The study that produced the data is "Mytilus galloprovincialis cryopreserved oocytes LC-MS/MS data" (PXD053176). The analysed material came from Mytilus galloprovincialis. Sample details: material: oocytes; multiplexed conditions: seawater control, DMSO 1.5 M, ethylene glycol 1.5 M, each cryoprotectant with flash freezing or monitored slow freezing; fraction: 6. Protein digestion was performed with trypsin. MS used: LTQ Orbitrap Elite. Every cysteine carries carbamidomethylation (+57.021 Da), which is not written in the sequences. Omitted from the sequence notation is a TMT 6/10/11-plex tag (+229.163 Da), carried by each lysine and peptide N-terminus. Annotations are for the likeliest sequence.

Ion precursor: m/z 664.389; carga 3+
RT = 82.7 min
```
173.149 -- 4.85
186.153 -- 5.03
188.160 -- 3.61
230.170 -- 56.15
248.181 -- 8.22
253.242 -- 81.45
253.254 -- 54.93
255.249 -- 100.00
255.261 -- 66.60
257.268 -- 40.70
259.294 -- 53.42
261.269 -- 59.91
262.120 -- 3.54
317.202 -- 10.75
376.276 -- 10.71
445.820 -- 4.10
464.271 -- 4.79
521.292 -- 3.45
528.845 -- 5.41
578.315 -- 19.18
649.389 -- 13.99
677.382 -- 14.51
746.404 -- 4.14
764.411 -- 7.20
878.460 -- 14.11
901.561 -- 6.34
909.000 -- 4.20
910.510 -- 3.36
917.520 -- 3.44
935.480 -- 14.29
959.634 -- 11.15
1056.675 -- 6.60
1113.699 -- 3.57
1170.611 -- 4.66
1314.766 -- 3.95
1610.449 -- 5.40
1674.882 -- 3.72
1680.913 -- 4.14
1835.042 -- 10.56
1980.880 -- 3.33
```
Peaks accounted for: [(376.276, "y1"), (959.634, "y4"), (1056.675, "y5"), (528.845, "y5²⁺"), (1113.699, "y6"), (1314.766, "y8"), (317.202, "b1"), (464.271, "b2"), (521.292, "b3"), (578.315, "b4"), (677.382, "b5"), (764.411, "b6"), (878.460, "b7"), (935.480, "b8"), (746.404, "b6-H2O"), (649.389, "a5"), (230.170, "cleaved tag")]
Match: SFGGVSNGPPEKK [firm, 99%]
Modified residues: only the fixed ones
Molecular formula: C81[13C]12H150N19[15N]3O25
Calculated monoisotopic mass: 1990.1456 Da
Backbone bonds with an ion: 10 of 12
Organism: Mytilus galloprovincialis
Order not fixed by the main ion series: P10-K12